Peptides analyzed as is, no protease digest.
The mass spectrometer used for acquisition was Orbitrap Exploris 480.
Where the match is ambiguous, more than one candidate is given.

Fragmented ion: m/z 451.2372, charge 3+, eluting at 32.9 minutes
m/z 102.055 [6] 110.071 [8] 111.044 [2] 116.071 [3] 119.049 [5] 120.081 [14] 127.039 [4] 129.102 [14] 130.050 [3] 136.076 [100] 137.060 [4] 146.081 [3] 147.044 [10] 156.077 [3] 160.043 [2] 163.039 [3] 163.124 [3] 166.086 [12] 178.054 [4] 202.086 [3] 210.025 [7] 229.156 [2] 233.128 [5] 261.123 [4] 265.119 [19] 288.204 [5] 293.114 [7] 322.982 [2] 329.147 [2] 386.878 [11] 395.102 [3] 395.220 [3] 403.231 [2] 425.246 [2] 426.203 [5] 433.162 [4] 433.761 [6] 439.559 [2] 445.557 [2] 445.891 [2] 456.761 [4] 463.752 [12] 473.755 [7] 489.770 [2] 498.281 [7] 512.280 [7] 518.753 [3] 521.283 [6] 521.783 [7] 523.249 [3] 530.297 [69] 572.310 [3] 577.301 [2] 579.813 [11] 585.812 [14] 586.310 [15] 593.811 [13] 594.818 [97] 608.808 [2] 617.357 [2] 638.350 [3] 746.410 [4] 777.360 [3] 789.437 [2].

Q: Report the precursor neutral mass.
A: 1350.690 Da, which is the difference m/z − 1.00728 multiplied by 3.

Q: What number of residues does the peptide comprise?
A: It has 10 residues.

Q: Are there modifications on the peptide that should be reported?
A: Nope.

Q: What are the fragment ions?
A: {"y1 +F": 166.086, "y2 +Y": 329.147, "y3 +P": 426.203, "y7^2+": 473.755, "y8^2+ +I": 530.297, "y9^2+ +E": 594.818, "b2 +YE": 293.114, "b6": 789.437, "b6^2+": 395.220, "b7^2+ +H": 463.752, "b8^2+ +P": 512.280, "b9^2+ +Y": 593.811, "y8-17^2+": 521.783, "y9-18^2+": 585.812, "y9-17^2+": 586.310, "a2": 265.119, "parent-17^3+": 445.557, "int PY-28": 233.128, "int PY": 261.123, "imm. E": 102.055, "imm. H": 110.071, "imm. F": 120.081, "imm. Y": 136.076, "parent-17^3+ isotope": 445.891}

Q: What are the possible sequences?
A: YEIARRHPYF 0.99

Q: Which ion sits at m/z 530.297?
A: The ion observed at m/z 530.297 is y8^2+. It represents the last 8 residues (IARRHPYF), charge 2+.